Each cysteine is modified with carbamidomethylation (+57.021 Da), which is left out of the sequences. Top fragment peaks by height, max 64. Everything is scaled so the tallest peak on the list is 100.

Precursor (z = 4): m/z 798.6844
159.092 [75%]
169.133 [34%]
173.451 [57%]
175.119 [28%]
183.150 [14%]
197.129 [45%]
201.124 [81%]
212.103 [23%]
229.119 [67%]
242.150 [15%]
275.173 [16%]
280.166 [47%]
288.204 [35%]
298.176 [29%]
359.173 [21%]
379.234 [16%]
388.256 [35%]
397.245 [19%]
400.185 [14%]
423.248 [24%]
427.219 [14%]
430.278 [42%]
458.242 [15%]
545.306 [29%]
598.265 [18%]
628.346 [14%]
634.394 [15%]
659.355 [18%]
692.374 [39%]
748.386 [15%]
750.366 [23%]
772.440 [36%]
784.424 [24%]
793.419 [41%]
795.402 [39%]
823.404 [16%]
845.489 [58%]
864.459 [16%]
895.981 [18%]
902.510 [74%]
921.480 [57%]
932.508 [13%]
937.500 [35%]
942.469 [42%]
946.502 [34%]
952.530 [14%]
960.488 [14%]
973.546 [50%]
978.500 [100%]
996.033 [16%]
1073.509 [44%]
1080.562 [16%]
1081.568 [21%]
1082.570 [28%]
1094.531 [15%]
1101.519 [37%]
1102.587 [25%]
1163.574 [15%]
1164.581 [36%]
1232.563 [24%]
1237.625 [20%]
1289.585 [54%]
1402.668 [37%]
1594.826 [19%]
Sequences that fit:
* KIGMTQIFEDGKFVPVTVVEAGPNFVLQK, firm, 99%
Modified residues: none
Chemical formula: C148H235N35O41S
Precursor mass error: -0.5 ppm
Bonds covered: 15 of 28
Source protein: Large ribosomal subunit protein uL3 (rplC, Q8RIF5)
Residues: 8-36
Observed mass: 3190.708 Da
Peak annotations:
275.173  y2
388.256  y3
634.394  y5
845.489  y7
423.248  y7++
902.510  y8
973.546  y9
1102.587  y10
659.355  b6
772.440  b7
1163.574  b10
748.386  b13++
1594.826  b14
895.981  b16++
946.502  b17++
996.033  b18++
937.500  b17-H2O++
280.166  internal-PVT-H2O
298.176  internal-PVT
359.173  internal-PNF
397.245  internal-VPVT
458.242  internal-PNFV

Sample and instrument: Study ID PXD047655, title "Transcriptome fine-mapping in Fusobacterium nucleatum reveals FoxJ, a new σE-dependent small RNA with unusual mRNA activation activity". Species of origin: Fusobacterium nucleatum subsp. nucleatum ATCC 23726. enzyme=trypsin. The spectra come from Orbitrap Fusion, and fragmentation was by HCD.